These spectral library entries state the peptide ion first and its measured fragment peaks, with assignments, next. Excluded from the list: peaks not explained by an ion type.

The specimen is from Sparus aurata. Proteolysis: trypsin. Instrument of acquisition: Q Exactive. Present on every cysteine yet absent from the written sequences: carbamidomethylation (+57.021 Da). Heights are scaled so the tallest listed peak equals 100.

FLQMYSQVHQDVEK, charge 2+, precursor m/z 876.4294
129.102 52 y1-H2O
130.086 32 y1-NH3
136.075 53 imm. Y
147.112 50 y1
216.096 18 int SQ
233.164 100 a2
242.148 22 int LQ
258.143 28 y2-H2O
260.104 18 int QM
261.158 48 b2
276.154 26 y2
375.221 19 y3
389.216 99 b3
490.248 22 y4
520.256 15 b4
618.306 25 y5
683.317 17 b5
737.339 45 y12-H2O^2+
737.834 47 y12-NH3^2+
755.365 78 y6
854.432 31 y7
1069.522 96 y9
1232.584 86 y10
1363.622 73 y11
1377.626 18 b11
1474.655 21 y12-NH3
How sure: very likely, 90%

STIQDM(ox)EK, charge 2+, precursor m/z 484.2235
74.061 3 imm. T
84.045 3 imm. E-H2O
84.082 3 imm. K-NH3
86.097 100 imm. L/I
101.072 4 imm. Q
129.103 4 y1-H2O
130.087 2 y1-NH3
147.113 7 y1
161.093 30 a2
171.077 6 b2-H2O
189.088 27 b2
242.150 5 int IQ
258.146 4 y2-H2O
284.161 10 b3-H2O
324.636 2 y5-H2O^2+
359.194 2 y3-CH4SO
390.185 5 y6^2+
405.179 2 y3-H2O
423.192 9 y3
474.221 6 y4-CH4SO
538.219 19 y4
602.280 12 y5-CH4SO
648.269 7 y5-H2O
649.252 13 y5-NH3
666.278 27 y5
715.365 10 y6-CH4SO
779.364 17 y6
How sure: near certain, 99%

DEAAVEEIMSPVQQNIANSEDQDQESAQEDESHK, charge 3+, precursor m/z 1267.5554
284.170 18 y2
316.112 100 b3
325.185 18 int PVQ
358.158 14 int VEE
369.138 8 b4-H2O
371.203 12 y3
387.148 93 b4
429.198 8 int AVEE
486.217 31 b5
500.242 25 y4
597.248 15 b6-H2O
615.266 28 b6
744.304 51 b7
855.344 9 y7-NH3
857.385 27 b8
872.369 21 y7
943.406 18 y8
1023.902 14 y18^2+
1030.437 34 y9
1159.479 17 y10
1257.003 9 y22-NH3^2+
1270.515 14 y11-NH3
1287.540 14 y11
1355.080 20 y24-NH3^2+
1363.582 43 y24^2+
1398.593 15 y25-NH3^2+
1407.100 42 y25^2+
1472.622 23 y26^2+
1530.632 19 y13
1645.641 18 y14
1658.213 9 y29^2+
1658.704 25 y29^2+ iso1
1774.684 9 y15
1975.751 15 y17
2046.790 25 y18
2273.946 9 y20
How sure: very likely, 90%

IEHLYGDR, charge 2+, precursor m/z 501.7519
84.045 17 imm. E-H2O
86.097 100 imm. L/I
88.040 8 imm. D
102.055 18 imm. E
110.071 46 imm. H
112.087 6 imm. R-NH3
136.075 13 imm. Y
158.092 4 y1-NH3
175.118 29 y1
215.138 13 a2
223.155 9 int HL-CO
243.133 5 b2
249.097 8 int EH-H2O
251.149 12 int HL
267.107 8 int EH
347.166 8 y3
362.181 4 b3-H2O
380.191 17 b3
380.689 37 y6^2+
436.205 5 y7-H2O^2+
445.210 4 y7^2+
510.229 31 y4
623.312 29 y5
760.370 11 y6
How sure: near certain, 99%